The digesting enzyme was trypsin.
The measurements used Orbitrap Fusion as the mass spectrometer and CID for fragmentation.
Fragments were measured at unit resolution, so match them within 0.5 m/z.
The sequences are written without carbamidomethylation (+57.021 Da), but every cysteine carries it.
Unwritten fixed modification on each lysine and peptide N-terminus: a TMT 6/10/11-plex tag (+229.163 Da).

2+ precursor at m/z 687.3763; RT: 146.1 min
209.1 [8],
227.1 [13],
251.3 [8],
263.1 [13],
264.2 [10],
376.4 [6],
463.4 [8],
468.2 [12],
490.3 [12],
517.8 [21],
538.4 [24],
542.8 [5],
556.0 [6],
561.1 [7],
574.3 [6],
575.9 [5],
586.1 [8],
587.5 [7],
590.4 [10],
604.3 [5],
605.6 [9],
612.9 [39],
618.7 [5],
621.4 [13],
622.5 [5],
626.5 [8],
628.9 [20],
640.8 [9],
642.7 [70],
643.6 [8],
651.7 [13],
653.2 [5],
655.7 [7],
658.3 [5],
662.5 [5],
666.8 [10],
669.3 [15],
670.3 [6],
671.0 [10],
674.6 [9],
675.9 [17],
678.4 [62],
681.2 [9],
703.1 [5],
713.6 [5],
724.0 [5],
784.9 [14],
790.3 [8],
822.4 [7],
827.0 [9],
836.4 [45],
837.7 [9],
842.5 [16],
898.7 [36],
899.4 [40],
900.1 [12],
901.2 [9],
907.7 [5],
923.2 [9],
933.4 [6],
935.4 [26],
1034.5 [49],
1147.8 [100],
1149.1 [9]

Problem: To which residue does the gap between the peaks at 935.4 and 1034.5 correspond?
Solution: The separation is 99.1, consistent with valine (V) at residue mass 99.1.

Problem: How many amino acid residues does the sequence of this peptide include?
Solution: 10 amino acid residues.

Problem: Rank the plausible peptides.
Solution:
1) FNVMDVVLHA, probability 99%

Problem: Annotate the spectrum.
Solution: b8 at 1147.8; p-H2O++ at 678.4; b7 at 1034.5; b5 at 836.4; b6 at 935.4; y5 at 538.4; y2 at 227.1; b3 at 590.4; a2 at 463.4; y2-H2O at 209.1

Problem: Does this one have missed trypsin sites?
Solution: Missed cleavages: none.

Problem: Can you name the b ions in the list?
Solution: b3, b5, b6, b7 and b8.